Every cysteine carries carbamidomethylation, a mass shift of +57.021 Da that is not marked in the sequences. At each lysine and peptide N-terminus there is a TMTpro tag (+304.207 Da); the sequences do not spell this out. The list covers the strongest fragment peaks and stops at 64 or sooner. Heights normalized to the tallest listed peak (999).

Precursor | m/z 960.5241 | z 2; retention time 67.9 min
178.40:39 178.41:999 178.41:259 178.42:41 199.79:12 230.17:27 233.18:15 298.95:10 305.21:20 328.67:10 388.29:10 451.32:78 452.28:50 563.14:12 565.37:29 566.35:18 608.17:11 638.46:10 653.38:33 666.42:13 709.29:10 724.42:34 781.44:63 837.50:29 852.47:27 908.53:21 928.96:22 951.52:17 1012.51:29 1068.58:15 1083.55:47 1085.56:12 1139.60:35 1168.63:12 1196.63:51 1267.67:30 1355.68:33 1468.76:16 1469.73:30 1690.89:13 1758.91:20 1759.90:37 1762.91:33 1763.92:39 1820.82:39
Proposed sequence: FLTDACALASDK [secure, 99%]
PTMs: only the fixed ones
Calculated monoisotopic mass: 1919.0319 Da
Matched intensity: 30%
Bonds covered: 11 of 11
Protein: Talin rod domain-containing protein 1 (TLNRD1, Q9H1K6)
Protein's organism: Homo sapiens
Order not fixed by the main ion series: none
Peak identities: 451.32 -> y1 +K, 566.35 -> y2 +D, 653.38 -> y3 +S, 724.42 -> y4 +A, 837.50 -> y5 +L, 908.53 -> y6 +A, 1068.58 -> y7 +C, 1139.60 -> y8 +A, 1355.68 -> y10 +TD, 1468.76 -> y11 +L, 452.28 -> b1 +F, 565.37 -> b2 +L, 666.42 -> b3 +T, 781.44 -> b4 +D, 852.47 -> b5 +A, 1012.51 -> b6 +C, 1083.55 -> b7 +A, 1196.63 -> b8 +L, 1267.67 -> b9 +A, 1469.73 -> b11 +SD, 951.52 -> prec-H2O^2+, 305.21 -> whole tag

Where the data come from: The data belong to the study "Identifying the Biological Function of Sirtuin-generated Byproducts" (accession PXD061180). organism=Homo sapiens. Recorded for this sample: strain: HCT116; material: cell lysate; extract: soluble fraction after 48-58 °C heat gradient; multiplexed treatments: water control, O-acetyl-ADP-ribose, ADP-ribose, nicotinamide, NAD, AMP (1 mM each). Proteins were subjected to digestion with trypsin. Fragmentation was carried out by HCD, with Orbitrap Fusion Lumos as the instrument.